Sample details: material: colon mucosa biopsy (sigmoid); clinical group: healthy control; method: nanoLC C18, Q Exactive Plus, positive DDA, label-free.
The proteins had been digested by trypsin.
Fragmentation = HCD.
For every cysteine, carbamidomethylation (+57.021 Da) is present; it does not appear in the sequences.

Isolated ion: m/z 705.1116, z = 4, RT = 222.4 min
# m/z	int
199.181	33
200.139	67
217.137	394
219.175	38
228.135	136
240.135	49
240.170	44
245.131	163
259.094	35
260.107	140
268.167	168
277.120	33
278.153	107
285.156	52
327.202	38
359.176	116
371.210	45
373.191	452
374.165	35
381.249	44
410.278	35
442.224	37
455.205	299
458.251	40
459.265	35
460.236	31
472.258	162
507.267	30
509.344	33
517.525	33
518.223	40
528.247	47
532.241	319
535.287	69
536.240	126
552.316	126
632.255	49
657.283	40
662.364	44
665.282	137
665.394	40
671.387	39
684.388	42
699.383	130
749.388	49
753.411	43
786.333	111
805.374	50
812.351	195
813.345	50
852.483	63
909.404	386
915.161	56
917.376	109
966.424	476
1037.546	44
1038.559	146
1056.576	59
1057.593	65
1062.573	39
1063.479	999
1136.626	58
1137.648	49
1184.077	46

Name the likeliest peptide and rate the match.
#1 IMQVVDEKLPGLLGNFPGPFEEEMK (99%)

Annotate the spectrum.
y9 1063.479; y8 966.424; b3 373.191; a2 217.137; y7 909.404; y9^2+ 532.241; y7^2+ 455.205; y6 812.351; int(LPG) 268.167; b2 245.131; b4 472.258; b9-H2O 1038.559; y4-NH3^2+ 260.107; y5 665.282; int(QV) 228.135; y4 536.240; int(PGLLGN) 552.316; int(MQV) 359.176; y2 278.153; int(QV-CO) 200.139; b9 1056.576; int(LGN) 285.156; int(PFEEE) 632.255; int(PGPFE) 528.247; int(LPGL) 381.249; b12^2+ 662.364; y4-H2O 518.223; int(QVV) 327.202; int(EE) 259.094; int(FE) 277.120

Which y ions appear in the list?
y2, y4, y5, y6, y7, y8 and y9.

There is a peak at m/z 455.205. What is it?
m/z 455.205 represents y7^2+, namely the last 7 residues (PFEEEMK), charge 2+.